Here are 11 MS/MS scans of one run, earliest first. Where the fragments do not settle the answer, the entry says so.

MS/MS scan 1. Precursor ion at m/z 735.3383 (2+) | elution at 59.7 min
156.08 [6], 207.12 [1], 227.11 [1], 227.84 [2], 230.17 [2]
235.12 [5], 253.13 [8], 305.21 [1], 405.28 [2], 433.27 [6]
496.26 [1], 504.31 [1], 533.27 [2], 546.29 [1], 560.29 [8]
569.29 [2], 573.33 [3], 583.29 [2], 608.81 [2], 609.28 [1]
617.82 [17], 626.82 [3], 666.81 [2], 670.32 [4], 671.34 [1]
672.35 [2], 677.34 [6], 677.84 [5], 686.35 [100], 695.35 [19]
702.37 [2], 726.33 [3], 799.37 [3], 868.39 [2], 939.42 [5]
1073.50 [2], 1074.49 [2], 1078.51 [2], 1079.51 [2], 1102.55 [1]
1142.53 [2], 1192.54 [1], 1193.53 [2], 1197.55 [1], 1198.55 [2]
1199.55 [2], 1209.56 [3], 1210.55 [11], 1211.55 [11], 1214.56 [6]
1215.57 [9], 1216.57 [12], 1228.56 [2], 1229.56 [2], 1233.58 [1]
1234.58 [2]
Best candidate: (+304.21)-QAS(+79.97)ESSSRPH
Probability: 99%
Mods: a TMTpro tag on the N-terminus and phosphorylation on S3 | Elemental formula: C50[13C]7H94N17[15N]2O24P | Measured neutral mass: 1468.662 Da
What each peak is: 686.35 precursor-98^2 | 253.13 y2 | 560.29 b8-98^2 | 433.27 b1 | 156.08 y1 | 235.12 y2-18 | 939.42 y9-98 | 670.32 y6 | 799.37 y7 | 726.33 precursor-18^2 | 573.33 b3-98 | 702.37 b4-98 | 608.81 b9-98^2 | 868.39 y8-98 | 405.28 a1 | 583.29 y5 | 504.31 b2 | 305.21 cleaved tag | 496.26 y4 | 609.28 b8^2

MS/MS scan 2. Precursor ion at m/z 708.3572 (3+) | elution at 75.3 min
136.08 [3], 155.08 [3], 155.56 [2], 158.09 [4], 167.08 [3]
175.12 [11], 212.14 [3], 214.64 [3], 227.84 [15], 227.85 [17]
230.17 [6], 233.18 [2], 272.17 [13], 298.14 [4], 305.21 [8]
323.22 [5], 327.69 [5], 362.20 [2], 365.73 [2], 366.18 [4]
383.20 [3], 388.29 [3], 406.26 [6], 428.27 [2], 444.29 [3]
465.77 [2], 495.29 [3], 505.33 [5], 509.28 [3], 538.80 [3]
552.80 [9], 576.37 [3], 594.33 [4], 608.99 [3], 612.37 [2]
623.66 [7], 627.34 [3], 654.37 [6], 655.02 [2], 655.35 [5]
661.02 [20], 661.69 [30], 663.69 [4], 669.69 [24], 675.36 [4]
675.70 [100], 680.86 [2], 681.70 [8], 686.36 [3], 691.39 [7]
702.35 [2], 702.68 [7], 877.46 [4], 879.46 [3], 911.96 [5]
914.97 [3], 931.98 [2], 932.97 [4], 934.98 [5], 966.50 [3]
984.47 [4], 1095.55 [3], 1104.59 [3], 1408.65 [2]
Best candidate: (+304.21)-RPAEATSSPTS(+79.97)PERPR
Probability: 98%
Mods: a TMTpro tag on the N-terminus and phosphorylation on S11 | Elemental formula: C79[13C]7H145N26[15N]2O32P | Measured neutral mass: 2122.050 Da
What each peak is: 675.70 precursor-98^3 | 272.17 y2 | 175.12 y1 | 552.80 b8^2 | 305.21 cleaved tag | 702.68 precursor-17^3 | 654.37 y5 | 327.69 y5^2 | 298.14 internal PAE | 877.46 b14-98^2 | 158.09 y1-17 | 1104.59 b8 | 509.28 b7^2 | 1095.55 y10-98 | 214.64 y3^2 | 686.36 b11-98^2 | 383.20 internal PER | 702.35 precursor-18^3 | 362.20 y6-98^2 | 428.27 y3 | 465.77 b6^2 | 612.37 b3-17

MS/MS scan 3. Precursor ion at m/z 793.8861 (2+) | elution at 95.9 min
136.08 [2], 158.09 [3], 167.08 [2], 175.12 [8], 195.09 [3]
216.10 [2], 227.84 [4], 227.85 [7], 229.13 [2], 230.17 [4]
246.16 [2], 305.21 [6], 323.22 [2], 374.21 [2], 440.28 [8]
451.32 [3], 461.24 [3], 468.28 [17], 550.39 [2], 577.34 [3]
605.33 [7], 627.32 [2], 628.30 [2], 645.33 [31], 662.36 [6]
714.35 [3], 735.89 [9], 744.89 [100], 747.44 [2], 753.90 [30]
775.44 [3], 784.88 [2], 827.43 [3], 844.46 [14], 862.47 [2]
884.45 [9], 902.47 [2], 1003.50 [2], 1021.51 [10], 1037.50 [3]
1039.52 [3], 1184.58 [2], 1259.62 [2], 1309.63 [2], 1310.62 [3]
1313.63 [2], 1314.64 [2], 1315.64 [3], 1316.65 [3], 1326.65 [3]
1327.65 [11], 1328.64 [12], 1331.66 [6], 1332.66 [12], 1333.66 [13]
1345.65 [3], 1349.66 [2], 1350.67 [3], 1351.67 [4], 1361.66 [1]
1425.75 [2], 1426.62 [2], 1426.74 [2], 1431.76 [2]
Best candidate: (+304.21)-YHGLS(+79.97)PSSQAR
Probability: 99%
Mods: a TMTpro tag on the N-terminus and phosphorylation on S5 | Elemental formula: C59[13C]7H105N18[15N]2O23P | Measured neutral mass: 1585.758 Da
What each peak is: 744.89 precursor-98^2 | 645.33 y6 | 468.28 b1 | 844.46 b5-98 | 1021.51 y10-98 | 884.45 y9-98 | 440.28 a1 | 175.12 y1 | 605.33 b2 | 305.21 cleaved tag | 662.36 b3 | 577.34 a2 | 461.24 y4 | 195.09 internal HG | 158.09 y1-17 | 827.43 y8-98 | 775.44 b4 | 714.35 y7-98 | 627.32 y6-18 | 628.30 y6-17 | 136.08 immonium Y | 784.88 precursor-18^2 | 374.21 y3 | 246.16 y2 | 747.44 a4 | 216.10 internal SQ | 229.13 y2-17

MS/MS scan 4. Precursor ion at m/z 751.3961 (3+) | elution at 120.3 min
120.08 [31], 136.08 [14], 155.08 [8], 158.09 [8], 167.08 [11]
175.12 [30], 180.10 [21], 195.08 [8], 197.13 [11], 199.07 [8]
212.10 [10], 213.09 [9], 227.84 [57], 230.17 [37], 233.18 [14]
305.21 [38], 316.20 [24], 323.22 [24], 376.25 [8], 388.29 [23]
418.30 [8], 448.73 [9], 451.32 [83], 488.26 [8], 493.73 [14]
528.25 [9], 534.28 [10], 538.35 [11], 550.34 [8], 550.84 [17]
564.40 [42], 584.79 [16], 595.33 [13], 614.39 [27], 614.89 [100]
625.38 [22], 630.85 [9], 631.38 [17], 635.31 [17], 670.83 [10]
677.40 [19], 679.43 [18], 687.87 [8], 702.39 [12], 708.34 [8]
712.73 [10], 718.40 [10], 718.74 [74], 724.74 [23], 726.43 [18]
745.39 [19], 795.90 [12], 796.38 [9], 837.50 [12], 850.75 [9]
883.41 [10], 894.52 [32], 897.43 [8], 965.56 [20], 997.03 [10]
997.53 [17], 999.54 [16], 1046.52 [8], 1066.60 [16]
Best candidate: (+304.21)-RST(+79.97)QESLTAGGTDLK(+304.21)
Probability: 60%
Close rivals: (+304.21)-RS(+79.97)TQESLTAGGTDLK(+304.21) (confidence 35%)
Measured neutral mass: 2251.166 Da
What each peak is (top candidate): 451.32 y1 | 718.74 precursor-98^3 | 564.40 y2 | 305.21 cleaved tag | 894.52 y6 | 316.20 b3-98^2 | 965.56 y7 | 745.39 precursor-18^3 | 679.43 y3 | 635.31 b8-18^2 | 631.38 b3-98 | 584.79 b7-18^2 | 1066.60 y8 | 493.73 b5^2 | 595.33 b8-98^2 | 837.50 y5 | 795.90 b13-98^2 | 670.83 b9-18^2 | 630.85 b9-98^2 | 528.25 b6-18^2 | 488.26 b6-98^2 | 708.34 b10^2 | 687.87 b11-98^2

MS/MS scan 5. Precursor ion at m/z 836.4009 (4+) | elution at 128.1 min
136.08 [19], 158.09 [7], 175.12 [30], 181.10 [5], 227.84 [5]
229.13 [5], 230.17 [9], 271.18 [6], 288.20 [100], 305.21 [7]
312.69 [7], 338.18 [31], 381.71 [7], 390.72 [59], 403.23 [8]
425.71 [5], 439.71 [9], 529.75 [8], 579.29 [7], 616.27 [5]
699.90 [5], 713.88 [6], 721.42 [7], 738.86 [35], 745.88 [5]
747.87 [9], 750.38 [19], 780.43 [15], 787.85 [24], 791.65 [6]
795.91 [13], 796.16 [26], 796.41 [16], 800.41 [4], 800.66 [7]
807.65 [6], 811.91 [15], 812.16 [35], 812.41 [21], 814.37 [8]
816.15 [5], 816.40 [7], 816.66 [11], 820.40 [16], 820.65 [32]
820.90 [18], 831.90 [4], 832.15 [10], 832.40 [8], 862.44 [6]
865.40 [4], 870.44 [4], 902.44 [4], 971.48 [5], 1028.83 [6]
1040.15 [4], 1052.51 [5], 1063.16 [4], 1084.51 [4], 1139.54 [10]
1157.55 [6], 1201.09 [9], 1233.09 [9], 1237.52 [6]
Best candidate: (+304.21)-YRSS(+79.97)PTVYNSPTDK(+304.21)EDYM(+15.99)TDLR
Probability: 85%
Mods: a TMTpro tag on the N-terminus, phosphorylation on S4, a TMTpro tag on K14 and oxidation on M18 | Elemental formula: C129[13C]14H223N32[15N]4O51PS | Measured neutral mass: 3341.574 Da
What each peak is: 288.20 y2 | 390.72 b4-98^2 | 812.16 precursor-98^4+i | 820.65 precursor-64^4+i | 175.12 y1 | 812.41 precursor-98^4+2i | 750.38 y6-64 | 136.08 immonium Y | 820.90 precursor-64^4+2i | 820.40 precursor-64^4 | 780.43 b4-98 | 811.91 precursor-98^4 | 832.15 precursor-17^4 | 1201.09 y18-64^2 | 1233.09 y18^2 | 439.71 b4^2 | 529.75 b6-18^2 | 832.40 precursor-17^4+i | 814.37 y6 | 403.23 y3 | 312.69 b2^2 | 158.09 y1-17 | 305.21 cleaved tag | 579.29 b7-18^2 | 271.18 y2-17 | 713.88 y9-64^2 | 1157.55 b7-18 | 745.88 y9^2 | 1052.51 y15-64^2 | 865.40 y7-64 | 1084.51 y15^2 | 902.44 y12^2 | 870.44 y12-64^2 | 831.90 precursor-18^4

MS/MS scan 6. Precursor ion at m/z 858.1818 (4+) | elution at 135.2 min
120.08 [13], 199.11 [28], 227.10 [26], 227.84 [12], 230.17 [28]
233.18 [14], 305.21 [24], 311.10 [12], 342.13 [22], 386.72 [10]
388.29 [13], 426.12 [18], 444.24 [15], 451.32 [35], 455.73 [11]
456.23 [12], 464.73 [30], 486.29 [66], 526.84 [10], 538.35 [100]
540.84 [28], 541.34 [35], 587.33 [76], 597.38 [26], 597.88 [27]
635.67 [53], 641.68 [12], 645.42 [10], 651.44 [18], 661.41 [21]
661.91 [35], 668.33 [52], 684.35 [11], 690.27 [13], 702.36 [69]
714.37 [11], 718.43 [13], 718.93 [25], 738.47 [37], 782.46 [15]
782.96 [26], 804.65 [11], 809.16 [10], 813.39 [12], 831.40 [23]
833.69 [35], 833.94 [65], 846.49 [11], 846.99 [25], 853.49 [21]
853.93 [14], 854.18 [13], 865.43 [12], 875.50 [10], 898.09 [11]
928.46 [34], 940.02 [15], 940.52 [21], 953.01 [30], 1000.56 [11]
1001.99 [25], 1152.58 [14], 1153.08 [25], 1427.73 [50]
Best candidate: (+304.21)-NRQS(+79.97)DENNLK(+304.21)DPGGSEFDSISK(+304.21)
Probability: 90%
Mods: a TMTpro tag on the N-terminus, phosphorylation on S4, a TMTpro tag on K10 and a TMTpro tag on K22 | Elemental formula: C123[13C]21H233N34[15N]6O53P | Measured neutral mass: 3428.698 Da
What each peak is: 538.35 y2 | 833.94 precursor-98^4+i | 668.33 b11^3 | 1427.73 y11 | 738.47 y4 | 451.32 y1 | 833.69 precursor-98^4 | 953.01 b11-98^2 | 1001.99 b11^2 | 305.21 cleaved tag | 853.49 y5 | 651.44 y3 | 444.24 b5-98^2 | 853.93 precursor-17^4 | 120.08 immonium F | 854.18 precursor-17^4+i | 898.09 b18^3 | 1000.56 y6 | 714.37 y11^2 | 386.72 b4-98^2

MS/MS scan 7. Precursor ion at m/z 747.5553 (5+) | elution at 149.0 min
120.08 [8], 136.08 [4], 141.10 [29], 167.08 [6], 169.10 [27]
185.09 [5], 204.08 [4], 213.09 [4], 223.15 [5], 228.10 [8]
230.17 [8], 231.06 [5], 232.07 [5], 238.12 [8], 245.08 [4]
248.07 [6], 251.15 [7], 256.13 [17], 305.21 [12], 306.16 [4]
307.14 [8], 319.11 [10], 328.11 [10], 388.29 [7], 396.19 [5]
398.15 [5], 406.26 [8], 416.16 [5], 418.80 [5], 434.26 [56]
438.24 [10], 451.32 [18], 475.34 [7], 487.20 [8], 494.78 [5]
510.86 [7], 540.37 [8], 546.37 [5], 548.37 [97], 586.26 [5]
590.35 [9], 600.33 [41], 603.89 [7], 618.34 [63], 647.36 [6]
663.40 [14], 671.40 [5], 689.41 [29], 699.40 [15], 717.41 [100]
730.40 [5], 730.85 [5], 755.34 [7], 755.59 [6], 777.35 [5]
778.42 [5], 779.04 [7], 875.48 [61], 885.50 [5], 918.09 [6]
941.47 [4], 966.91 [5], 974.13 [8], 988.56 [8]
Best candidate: (+304.21)-EPSVPASC(+57.02)AVSATYERS(+79.97)PS(+79.97)PAHLPDDPK(+304.21)
Probability: 45%
Close rivals: (+304.21)-EPSVPAS(+79.97)C(+57.02)AVSATYERSPS(+79.97)PAHLPDDPK(+304.21) (confidence 15%); (+304.21)-EPSVPASC(+57.02)AVS(+79.97)ATYERSPS(+79.97)PAHLPDDPK(+304.21) (confidence 5%); (+304.21)-EPSVPAS(+79.97)C(+57.02)AVSATYERS(+79.97)PSPAHLPDDPK(+304.21) (confidence 5%)
Measured neutral mass: 3732.740 Da
What each peak is (top candidate): 717.41 b4 | 548.37 y2 | 618.34 b3 | 875.48 y5 | 434.26 b1 | 600.33 b3-18 | 141.10 internal PA-28 | 689.41 a4 | 169.10 internal PA | 451.32 y1 | 256.13 internal PAS | 699.40 b4-18 | 663.40 y3 | 305.21 cleaved tag | 438.24 y5^2 | 328.11 internal PDD | 319.11 internal ASC(+57.02) | 590.35 a3 | 487.20 internal PASC(+57.02)A | 988.56 y6 | 238.12 internal PAS-18 | 406.26 a1 | 251.15 internal HL | 647.36 y9^2 | 167.08 internal PS-18 | 248.07 internal SC(+57.02) | 586.26 internal PASC(+57.02)AV | 223.15 internal HL-28 | 778.42 y4 | 885.50 b6 | 232.07 internal C(+57.02)A | 185.09 internal PS | 416.16 internal PASC(+57.02) | 231.06 internal DD | 730.40 y11-98^2 | 494.78 y6^2 | 204.08 internal C(+57.02)A-28 | 136.08 immonium Y | 213.09 internal PD | 306.16 internal PAH

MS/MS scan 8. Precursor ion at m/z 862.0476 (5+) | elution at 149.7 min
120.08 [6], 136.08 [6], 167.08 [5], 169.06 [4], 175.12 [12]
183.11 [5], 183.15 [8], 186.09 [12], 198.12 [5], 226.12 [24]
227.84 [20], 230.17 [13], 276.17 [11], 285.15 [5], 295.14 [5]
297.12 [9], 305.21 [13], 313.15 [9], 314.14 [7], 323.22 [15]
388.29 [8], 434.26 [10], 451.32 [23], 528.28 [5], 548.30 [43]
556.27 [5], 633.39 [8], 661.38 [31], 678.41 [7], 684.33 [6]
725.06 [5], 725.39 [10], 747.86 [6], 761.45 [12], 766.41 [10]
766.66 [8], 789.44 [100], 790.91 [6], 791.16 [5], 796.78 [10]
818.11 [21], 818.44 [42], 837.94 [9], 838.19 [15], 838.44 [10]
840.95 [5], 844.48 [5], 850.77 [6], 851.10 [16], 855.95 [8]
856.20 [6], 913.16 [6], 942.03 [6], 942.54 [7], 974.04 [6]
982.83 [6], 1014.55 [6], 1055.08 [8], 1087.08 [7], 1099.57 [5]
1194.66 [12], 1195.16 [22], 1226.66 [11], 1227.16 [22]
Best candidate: (+304.21)-ENLQPQSSGVQGQVPIS(+79.97)PEPLQRPEM(+15.99)LK(+304.21)EETR
Probability: 45%
Close rivals: (+304.21)-ENLQPQSS(+79.97)GVQGQVPISPEPLQRPEM(+15.99)LK(+304.21)EETR (confidence 20%); (+304.21)-ENLQPQS(+79.97)SGVQGQVPISPEPLQRPEM(+15.99)LK(+304.21)EETR (confidence 20%)
Measured neutral mass: 4305.202 Da
What each peak is (top candidate): 789.44 b4 | 548.30 b2 | 661.38 b3 | 851.10 y18^3+i | 305.21 cleaved tag | 175.12 y1 | 761.45 a4 | 276.17 y2 | 1226.66 y7 | 434.26 b1 | 725.39 y15^3+i | 313.15 internal PQS | 633.39 a3 | 1055.08 y15-64^2 | 942.54 y13-64^2+i | 314.14 internal QGQ | 1087.08 y15^2 | 1014.55 b6 | 850.77 y18^3 | 974.04 y13^2 | 942.03 y13-64^2 | 285.15 internal GVQ | 725.06 y15^3 | 556.27 internal PQSSGV | 295.14 internal PQS-18

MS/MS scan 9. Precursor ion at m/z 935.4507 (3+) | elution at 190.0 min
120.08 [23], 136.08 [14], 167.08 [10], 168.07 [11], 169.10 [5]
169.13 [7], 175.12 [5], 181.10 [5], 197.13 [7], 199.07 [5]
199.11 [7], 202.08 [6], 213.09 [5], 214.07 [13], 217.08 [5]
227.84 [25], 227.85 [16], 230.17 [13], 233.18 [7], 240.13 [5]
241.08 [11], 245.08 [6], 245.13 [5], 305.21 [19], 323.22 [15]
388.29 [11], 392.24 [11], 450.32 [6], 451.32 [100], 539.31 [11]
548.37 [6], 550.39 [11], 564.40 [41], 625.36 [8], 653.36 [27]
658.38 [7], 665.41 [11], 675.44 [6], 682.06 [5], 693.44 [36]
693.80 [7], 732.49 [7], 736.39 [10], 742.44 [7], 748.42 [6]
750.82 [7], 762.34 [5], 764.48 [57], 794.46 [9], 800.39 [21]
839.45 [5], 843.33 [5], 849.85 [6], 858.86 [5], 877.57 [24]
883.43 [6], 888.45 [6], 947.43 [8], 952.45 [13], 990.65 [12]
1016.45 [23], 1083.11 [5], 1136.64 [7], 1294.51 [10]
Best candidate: (+304.21)-SFNM(+15.99)M(+15.99)S(+79.97)PTGDNSELLAEIK(+304.21)
Probability: 98%
Mods: a TMTpro tag on the N-terminus, oxidation on M4, oxidation on M5, phosphorylation on S6 and a TMTpro tag on K19 | Elemental formula: C104[13C]14H193N24[15N]4O43PS2 | Measured neutral mass: 2803.330 Da
What each peak is: 451.32 y1 | 764.48 y4 | 564.40 y2 | 693.44 y3 | 653.36 b3 | 877.57 y5 | 120.08 immonium F | 1016.45 b6-98 | 800.39 b4 | 305.21 cleaved tag | 990.65 y6 | 539.31 b2 | 392.24 b1 | 736.39 b4-64 | 1294.51 b8-18 | 625.36 a3 | 947.43 b5 | 199.11 internal PT | 675.44 y3-18 | 883.43 b5-64 | 202.08 internal NS | 217.08 internal SE | 199.07 internal SE-18 | 181.10 internal PT-18

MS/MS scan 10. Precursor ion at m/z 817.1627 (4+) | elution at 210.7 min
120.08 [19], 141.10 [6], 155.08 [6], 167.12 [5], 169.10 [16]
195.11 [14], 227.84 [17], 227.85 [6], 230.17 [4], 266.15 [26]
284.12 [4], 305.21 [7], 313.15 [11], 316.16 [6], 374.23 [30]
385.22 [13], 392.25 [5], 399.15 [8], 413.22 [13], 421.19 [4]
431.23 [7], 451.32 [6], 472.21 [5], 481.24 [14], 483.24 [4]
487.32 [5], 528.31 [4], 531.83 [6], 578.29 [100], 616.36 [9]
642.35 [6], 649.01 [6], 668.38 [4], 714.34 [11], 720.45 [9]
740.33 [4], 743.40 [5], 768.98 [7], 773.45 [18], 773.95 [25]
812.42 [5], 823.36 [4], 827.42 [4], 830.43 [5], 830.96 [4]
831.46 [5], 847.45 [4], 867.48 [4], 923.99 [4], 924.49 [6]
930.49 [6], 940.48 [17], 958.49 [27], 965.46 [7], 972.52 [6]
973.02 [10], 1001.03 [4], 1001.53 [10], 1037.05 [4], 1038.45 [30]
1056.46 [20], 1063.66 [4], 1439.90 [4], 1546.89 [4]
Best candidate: (+304.21)-S(+79.97)LELS(+79.97)SLAGPGEDPLSADSLGK(+304.21)PTR
Probability: 50%
Close rivals: (+304.21)-S(+79.97)LELSS(+79.97)LAGPGEDPLSADSLGK(+304.21)PTR (confidence 35%)
Measured neutral mass: 3264.622 Da
What each peak is (top candidate): 773.95 y12^2+i | 773.45 y12^2 | 714.34 b3 | 1001.53 y17^2+i | 973.02 y16^2+i | 616.36 b3-98 | 305.21 cleaved tag | 972.52 y16^2 | 531.83 y7^2 | 924.49 y15^2+i | 831.46 y13^2+i | 472.21 b1 | 487.32 b2-98 | 830.96 y13^2 | 668.38 y10^2 | 1001.03 y17^2 | 827.42 b4 | 923.99 y15^2

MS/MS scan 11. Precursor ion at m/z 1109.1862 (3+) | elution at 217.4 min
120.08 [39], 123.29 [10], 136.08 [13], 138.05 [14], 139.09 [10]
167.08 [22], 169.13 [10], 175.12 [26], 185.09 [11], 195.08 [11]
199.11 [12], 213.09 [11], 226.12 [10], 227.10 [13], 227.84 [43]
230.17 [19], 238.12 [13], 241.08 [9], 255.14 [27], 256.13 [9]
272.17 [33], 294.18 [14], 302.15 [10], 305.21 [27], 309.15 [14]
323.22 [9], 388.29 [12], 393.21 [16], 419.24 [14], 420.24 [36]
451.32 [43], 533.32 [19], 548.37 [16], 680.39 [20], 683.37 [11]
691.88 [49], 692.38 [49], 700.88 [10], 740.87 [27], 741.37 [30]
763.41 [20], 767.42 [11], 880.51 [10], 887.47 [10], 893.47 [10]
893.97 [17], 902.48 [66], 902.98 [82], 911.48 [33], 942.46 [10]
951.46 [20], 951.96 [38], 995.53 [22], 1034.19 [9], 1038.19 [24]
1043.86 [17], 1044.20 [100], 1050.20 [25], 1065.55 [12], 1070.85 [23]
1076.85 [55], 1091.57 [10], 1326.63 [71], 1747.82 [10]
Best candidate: (+304.21)-DLFSLDSEDPSPAS(+79.97)PPLRSS(+79.97)GSSLFPR
Probability: 35%
Close rivals: (+304.21)-DLFSLDSEDPSPAS(+79.97)PPLRS(+79.97)SGSSLFPR (confidence 25%); (+304.21)-DLFSLDSEDPS(+79.97)PASPPLRSS(+79.97)GSSLFPR (confidence 15%); (+304.21)-DLFSLDSEDPS(+79.97)PASPPLRS(+79.97)SGSSLFPR (confidence 10%)
Measured neutral mass: 3324.537 Da
What each peak is (top candidate): 1326.63 b9 | 692.38 y13-98^2+i | 691.88 y13-98^2 | 120.08 immonium F | 951.96 y18-98^2+i | 420.24 b1 | 272.17 y2 | 741.37 y13^2+i | 255.14 y2-17 | 740.87 y13^2 | 305.21 cleaved tag | 175.12 y1 | 995.53 b6 | 680.39 b3 | 763.41 y7 | 951.46 y18-98^2 | 533.32 b2 | 419.24 y3 | 238.12 internal SPA-18 | 767.42 b4 | 1747.82 b14-98 | 880.51 b5 | 256.13 internal SPA

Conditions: Sampled organism(s): Homo sapiens. Recorded for this sample: method: TMTpro 18-plex, Orbitrap HCD MS2. Peptides were produced with trypsin as the protease. Fragmentation = HCD.